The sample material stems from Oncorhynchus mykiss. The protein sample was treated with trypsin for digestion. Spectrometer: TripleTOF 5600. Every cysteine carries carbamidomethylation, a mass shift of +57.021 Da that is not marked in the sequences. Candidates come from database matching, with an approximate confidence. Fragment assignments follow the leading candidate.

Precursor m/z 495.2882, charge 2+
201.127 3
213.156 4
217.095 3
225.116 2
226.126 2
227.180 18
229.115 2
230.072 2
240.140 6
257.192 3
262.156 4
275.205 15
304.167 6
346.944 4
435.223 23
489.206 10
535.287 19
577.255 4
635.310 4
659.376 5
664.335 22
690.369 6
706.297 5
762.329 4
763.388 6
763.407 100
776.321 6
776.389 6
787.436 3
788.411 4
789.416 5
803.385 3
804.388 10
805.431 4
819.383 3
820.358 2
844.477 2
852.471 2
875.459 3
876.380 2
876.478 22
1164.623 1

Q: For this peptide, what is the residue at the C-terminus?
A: K, lysine.

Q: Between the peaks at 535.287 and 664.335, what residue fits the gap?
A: Delta = 129.048; match: glutamate (E) (residue mass 129.043).

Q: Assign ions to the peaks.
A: y2 = 275.21, y4 = 535.29, y5 = 664.34, y6 = 763.41, y7 = 876.48, b2 = 227.18

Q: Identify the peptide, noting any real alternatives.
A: LLVEMEKK (0.99)

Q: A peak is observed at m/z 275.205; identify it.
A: That's y2 at m/z 275.205, in other words the last 2 residues (KK), charge 1+.

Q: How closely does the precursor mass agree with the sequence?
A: m/z calculated: 495.2886. Resulting error: -0.9 ppm.

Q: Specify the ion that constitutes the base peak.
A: The ion y6 accounts for m/z 763.407: the last 6 residues (VEMEKK), charge 1+.

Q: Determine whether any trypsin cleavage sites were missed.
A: 1 (after K7).